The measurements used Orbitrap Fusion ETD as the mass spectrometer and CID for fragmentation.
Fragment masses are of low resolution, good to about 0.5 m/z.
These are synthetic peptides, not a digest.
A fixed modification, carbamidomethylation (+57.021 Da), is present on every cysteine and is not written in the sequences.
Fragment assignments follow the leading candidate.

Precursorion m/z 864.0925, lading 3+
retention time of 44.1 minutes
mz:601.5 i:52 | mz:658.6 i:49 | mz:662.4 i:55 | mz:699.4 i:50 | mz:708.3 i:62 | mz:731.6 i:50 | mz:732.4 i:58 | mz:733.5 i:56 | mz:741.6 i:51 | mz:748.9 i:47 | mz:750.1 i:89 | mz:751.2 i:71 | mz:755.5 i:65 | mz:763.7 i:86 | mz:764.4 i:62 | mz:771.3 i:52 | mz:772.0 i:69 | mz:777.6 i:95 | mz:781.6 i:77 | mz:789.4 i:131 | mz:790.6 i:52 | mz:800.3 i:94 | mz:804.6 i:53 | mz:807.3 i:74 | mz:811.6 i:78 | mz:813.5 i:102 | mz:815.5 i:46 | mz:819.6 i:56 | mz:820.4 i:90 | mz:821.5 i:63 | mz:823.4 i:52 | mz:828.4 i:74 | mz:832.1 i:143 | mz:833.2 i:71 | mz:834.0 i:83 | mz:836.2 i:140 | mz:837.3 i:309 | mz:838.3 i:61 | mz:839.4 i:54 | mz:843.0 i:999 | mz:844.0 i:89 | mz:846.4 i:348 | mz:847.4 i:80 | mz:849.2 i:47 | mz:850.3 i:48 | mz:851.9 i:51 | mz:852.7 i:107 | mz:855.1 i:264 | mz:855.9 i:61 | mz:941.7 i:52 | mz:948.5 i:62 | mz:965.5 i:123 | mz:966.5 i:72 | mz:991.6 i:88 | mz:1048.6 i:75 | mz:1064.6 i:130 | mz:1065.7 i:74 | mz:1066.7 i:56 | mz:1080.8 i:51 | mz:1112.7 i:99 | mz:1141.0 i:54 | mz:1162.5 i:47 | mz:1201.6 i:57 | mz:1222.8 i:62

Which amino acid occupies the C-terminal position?
It is lysine (K).

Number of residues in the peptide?
A total of 23 residues.

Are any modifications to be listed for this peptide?
Yes, it has oxidation on M1.

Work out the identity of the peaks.
* 837.3 = y7
* 965.5 = y8
* 1064.6 = y9
* 1201.6 = y10
* 1162.5 = b11
* 813.5 = b15 2+
* 991.6 = b18 2+
* 1112.7 = b20 2+
* 820.4 = y7-NH3
* 838.3 = y7 isotope
* 966.5 = y8 isotope
* 1065.7 = y9 isotope

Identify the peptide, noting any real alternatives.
{"M(+15.99)EANSGRLASELNHVQEVLEGYK": 0.99}

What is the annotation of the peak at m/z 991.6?
The peak at m/z 991.6 comes from b18 2+, that is, the first 18 residues (MEANSGRLASELNHVQEV), charge 2+.

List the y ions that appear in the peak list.
y7, y8, y9 and y10.